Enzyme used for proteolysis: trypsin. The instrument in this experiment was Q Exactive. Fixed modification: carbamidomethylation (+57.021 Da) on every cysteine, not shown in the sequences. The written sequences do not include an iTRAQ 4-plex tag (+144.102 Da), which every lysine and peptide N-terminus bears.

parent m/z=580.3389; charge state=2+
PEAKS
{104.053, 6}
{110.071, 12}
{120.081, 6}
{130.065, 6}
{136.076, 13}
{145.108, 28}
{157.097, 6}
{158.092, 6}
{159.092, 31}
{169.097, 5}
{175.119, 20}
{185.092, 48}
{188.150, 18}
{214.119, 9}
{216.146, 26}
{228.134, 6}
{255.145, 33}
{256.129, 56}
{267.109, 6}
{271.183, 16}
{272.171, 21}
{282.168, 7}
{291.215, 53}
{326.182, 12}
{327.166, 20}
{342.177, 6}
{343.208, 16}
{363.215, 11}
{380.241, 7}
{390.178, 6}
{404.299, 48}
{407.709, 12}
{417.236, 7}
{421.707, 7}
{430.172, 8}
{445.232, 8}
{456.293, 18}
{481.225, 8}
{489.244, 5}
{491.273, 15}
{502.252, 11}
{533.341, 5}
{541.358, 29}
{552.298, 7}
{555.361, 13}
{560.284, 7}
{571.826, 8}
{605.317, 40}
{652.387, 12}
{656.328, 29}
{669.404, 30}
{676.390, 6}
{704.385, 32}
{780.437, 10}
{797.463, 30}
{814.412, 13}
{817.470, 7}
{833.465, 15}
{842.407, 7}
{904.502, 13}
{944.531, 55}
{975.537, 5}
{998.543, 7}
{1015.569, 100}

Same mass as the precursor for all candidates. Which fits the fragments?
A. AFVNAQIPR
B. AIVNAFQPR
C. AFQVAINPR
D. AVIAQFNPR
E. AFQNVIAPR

Answer E: AFQNVIAPR. The b and y ion matches total 6 for A, 4 for B, 8 for C, 4 for D and 14 for E.

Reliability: confident
What each peak is:
y8	944.53
b4	605.32
y2-NH3	255.15
b5	704.39
y6	669.40
y7	797.46
whole tag	145.11
b1	216.15
y2	272.17
y1	175.12
a1	188.15
y4	456.29
y3	343.21
b3	491.27
y5	555.36
y3-NH3	326.18
b2	363.22
y7-NH3	780.44
prec-NH3²⁺	571.83
b6	817.47
internal QNV	342.18
immonium F	120.08
a5	676.39
y1-NH3	158.09
internal FQN	390.18
internal FQNV	489.24